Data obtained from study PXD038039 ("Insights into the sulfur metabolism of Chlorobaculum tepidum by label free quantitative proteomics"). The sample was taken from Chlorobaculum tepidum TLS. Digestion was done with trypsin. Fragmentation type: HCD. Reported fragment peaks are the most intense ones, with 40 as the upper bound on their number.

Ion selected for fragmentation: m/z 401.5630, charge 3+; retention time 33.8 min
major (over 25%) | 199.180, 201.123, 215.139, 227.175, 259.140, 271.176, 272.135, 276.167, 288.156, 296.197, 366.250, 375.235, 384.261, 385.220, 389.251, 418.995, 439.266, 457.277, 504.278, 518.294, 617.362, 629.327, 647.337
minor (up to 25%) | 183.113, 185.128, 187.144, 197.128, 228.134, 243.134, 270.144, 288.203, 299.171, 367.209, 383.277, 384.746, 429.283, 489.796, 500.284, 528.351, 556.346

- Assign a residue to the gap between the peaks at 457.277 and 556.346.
  The spacing of 99.069 matches valine (V), whose residue mass is 99.068.

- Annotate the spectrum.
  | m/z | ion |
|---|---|
| 276.17 | y2 |
| 389.25 | y3 |
| 518.29 | y4 |
| 647.34 | y5 |
| 457.28 | b5 |
| 556.35 | b6 |
| 259.14 | y2-NH3 |
| 500.28 | y4-H2O |
| 629.33 | y5-H2O |
| 439.27 | b5-H2O |
| 429.28 | a5 |
| 528.35 | a6 |

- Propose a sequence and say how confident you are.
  {"KIGASVEELTR": "99%"}

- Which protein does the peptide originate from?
  Shikimate kinase (aroK, Q8KCL0), residues 164 to 174.